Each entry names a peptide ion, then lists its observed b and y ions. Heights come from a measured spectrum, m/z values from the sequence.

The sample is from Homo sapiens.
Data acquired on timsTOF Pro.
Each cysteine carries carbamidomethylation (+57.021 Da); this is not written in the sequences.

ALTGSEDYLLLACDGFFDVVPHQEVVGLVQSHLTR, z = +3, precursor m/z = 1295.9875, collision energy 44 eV
669.380=100 (y_12++),
674.299=20 (b_7),
850.466=62 (y_15++),
900.000=61 (y_16++),
949.534=29 (y_17++),
1063.531=9 (b_10),
1176.615=18 (b_11),
1247.652=23 (b_12),
1320.155=50 (y_23++),
1355.674=60 (y_24++),
1412.216=10 (y_25++),
1523.747=22 (b_28++)

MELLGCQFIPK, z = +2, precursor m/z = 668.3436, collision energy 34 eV
244.166=51 (y_2),
261.090=84 (b_2),
357.250=100 (y_3),
374.174=43 (b_3),
487.258=52 (b_4),
792.407=61 (y_6),
849.429=61 (y_7),
962.513=49 (y_8),
979.438=44 (b_8),
1075.597=44 (y_9),
1092.522=29 (b_9)

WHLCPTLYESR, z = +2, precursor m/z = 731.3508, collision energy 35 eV
324.146=100 (b_2),
437.230=58 (b_3),
554.257=23 (y_4),
597.260=32 (b_4),
768.389=50 (y_6),
795.361=23 (b_6),
865.441=57 (y_7),
1025.472=74 (y_8),
1071.508=7 (b_8),
1138.556=35 (y_9),
1200.551=8 (b_9)

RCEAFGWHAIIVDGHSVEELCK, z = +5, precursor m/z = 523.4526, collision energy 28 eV
307.143=95 (y_2),
317.139=52 (b_2),
420.228=43 (y_3),
446.182=89 (b_3),
517.219=83 (b_4),
522.727=43 (b_8++),
549.270=27 (y_4),
558.246=100 (b_9++),
587.264=93 (y_10++),
614.788=92 (b_10++),
664.287=37 (b_5),
678.313=30 (y_5),
693.340=33 (y_12++),
777.381=27 (y_6),
778.377=11 (b_13++),
853.930=12 (y_15++),
864.413=66 (y_7),
1173.521=34 (y_10),
1272.589=24 (y_11)

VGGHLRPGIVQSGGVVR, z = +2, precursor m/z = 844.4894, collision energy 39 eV
214.119=23 (b_3),
464.262=54 (b_5),
801.458=26 (y_8),
1068.616=100 (y_11),
1114.648=92 (b_11),
1513.860=92 (b_16)

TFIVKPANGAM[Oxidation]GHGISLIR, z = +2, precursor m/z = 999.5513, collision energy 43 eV
589.371=20 (b_5),
999.540=100 (y_9),
999.562=44 (b_10),
1409.732=8 (y_14),
1510.783=16 (b_15)